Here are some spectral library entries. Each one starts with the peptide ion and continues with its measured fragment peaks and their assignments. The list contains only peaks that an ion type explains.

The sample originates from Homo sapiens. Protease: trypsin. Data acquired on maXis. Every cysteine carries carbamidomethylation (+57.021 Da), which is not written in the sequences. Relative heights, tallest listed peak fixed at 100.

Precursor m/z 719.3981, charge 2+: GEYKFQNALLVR
387.271 5 y3
500.360 2 y4
571.396 1 y5
607.288 1 b5-H2O
625.294 5 b5
685.437 10 y6
710.887 2 precursor-NH3(2+)
753.361 2 b6
796.472 2 y7-NH3
813.494 11 y7
960.561 33 y8
1088.657 16 y9
1251.730 28 y10
1437.787 100 precursor
Assignment confidence: almost certain